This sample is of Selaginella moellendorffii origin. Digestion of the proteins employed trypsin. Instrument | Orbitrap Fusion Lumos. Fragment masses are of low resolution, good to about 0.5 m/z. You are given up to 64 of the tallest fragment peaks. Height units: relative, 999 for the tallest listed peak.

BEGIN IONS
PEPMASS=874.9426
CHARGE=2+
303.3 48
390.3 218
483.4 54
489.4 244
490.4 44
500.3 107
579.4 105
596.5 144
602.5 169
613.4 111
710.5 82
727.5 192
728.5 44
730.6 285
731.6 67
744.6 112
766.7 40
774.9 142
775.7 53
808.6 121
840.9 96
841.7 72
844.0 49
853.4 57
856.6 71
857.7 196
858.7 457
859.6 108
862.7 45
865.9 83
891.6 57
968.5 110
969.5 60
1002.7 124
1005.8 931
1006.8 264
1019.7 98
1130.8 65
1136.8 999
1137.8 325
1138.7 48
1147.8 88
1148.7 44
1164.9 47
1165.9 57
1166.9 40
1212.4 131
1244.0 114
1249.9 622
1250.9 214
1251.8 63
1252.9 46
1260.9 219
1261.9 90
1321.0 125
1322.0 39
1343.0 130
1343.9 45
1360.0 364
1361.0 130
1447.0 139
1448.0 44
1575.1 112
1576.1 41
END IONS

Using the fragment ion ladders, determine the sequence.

The precursor at m/z 874.9426 with charge 2+ has a neutral mass of 1747.871 Da.

y ladder from the C-terminus, baseline water + proton = 19.018:
y(n) 303.3: +284.3 = tentatively F + H, or H + M(+15.99), or K/Q + R, order unknown
y(n) 390.3: +87.0 = S
y(n) 489.4: +99.1 = V
y(n) 602.5: +113.1 = L/I
y(n) 730.6: +128.1 = K/Q
y(n) 858.7: +128.1 = K/Q
y(n) 1005.8: +147.1 = F
y(n) 1136.8: +131.0 = M
y(n) 1249.9: +113.1 = L/I
y(n) 1321.0: +71.1 = A
Remainder from the last y ion to MH+: 427.9 = an open gap

The b ions, taken from the N-terminus, build up from a proton (1.007):
b(n) 613.4: +612.4 = an open gap
b(n) 744.6: +131.2 = M
b(n) 891.6: +147.0 = F
b(n) 1019.7: +128.1 = K/Q
b(n) 1147.8: +128.1 = K/Q
b(n) 1260.9: +113.1 = L/I
b(n) 1360.0: +99.1 = V
b(n) 1447.0: +87.0 = S
b(n) 1575.1: +128.1 = tentatively K/Q, or A + G, order unknown
From the last b ion up to MH+ less water: 155.8 = R

What the steps support is [427.9 Da]ALMF(K/Q)(K/Q)LVS[128.1 Da]R; they leave the rest open. L is written for L/I.

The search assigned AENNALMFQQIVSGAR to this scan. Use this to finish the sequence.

427.9: AENN, 428.166 by calculation
128.1: GA, 128.059 by calculation
The whole peptide comes to 1747.868 Da, against 1747.871 measured.

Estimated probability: 0.99
Peak assignments:
303.3: y3
390.3: y4
483.4: b5-NH3
489.4: y5
490.4: y5 13C
596.5: b6-NH3
602.5: y6
613.4: b6
727.5: b7-NH3
728.5: b7-NH3 13C
730.6: y7
731.6: y7 13C
744.6: b7
858.7: y8
859.6: y8 13C
891.6: b8
1002.7: b9-NH3
1005.8: y9
1006.8: y9 13C
1019.7: b9
1130.8: b10-NH3
1136.8: y10
1137.8: y10 13C
1147.8: b10
1148.7: b10 13C
1249.9: y11
1250.9: y11 13C
1260.9: b11
1261.9: b11 13C
1321.0: y12
1322.0: y12 13C
1360.0: b12
1361.0: b12 13C
1447.0: b13
1448.0: b13 13C
1575.1: b15
1576.1: b15 13C